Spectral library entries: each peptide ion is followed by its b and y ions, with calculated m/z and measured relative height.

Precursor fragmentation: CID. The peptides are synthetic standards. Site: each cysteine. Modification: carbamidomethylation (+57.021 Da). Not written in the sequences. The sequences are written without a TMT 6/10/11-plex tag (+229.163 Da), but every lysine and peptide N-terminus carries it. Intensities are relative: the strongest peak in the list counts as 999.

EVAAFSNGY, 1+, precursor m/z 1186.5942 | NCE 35
359.21 180 b1
440.18 10 y4
458.28 390 b2
529.32 699 b3
587.25 20 y5
600.36 979 b4
729.32 20 y7
747.42 999 b5
828.39 40 y8
834.46 490 b6
948.50 649 b7
1005.52 919 b8

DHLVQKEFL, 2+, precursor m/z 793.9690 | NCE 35
345.20 380 b1
482.26 230 b2
590.37 330 b6^2+
595.34 310 b3
621.87 70 y8^2+
654.89 999 b7^2+
694.41 270 b4
728.42 490 b8^2+
765.47 200 y4
822.47 140 b5
893.53 290 y5
992.60 410 y6
1105.68 200 y7
1242.74 430 y8

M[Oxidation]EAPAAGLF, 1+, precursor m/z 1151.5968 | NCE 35
377.21 50 b1
478.27 20 y5
506.25 200 b2
575.32 150 y6
577.29 599 b3
646.36 60 y7
674.34 30 b4
745.38 250 b5
775.40 20 y8
816.41 519 b6
873.43 320 b7
986.52 999 b8

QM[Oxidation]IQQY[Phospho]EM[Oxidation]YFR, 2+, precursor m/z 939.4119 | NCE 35
322.19 150 y2
358.23 679 b1
381.17 20 y5^2+
485.25 340 y3
502.68 30 y6^2+
505.26 519 b2
618.35 659 b3
630.74 70 y8^2+
632.29 450 y4
687.28 70 y9^2+
746.41 599 b4
760.80 100 y10^2+
761.33 170 y5
874.47 999 b5
1004.36 200 y6
1117.50 210 b6
1132.42 140 y7
1246.54 829 b7
1260.48 80 y8
1373.56 480 y9
1393.57 280 b8
1520.59 350 y10
1556.64 120 b9
1703.70 390 b10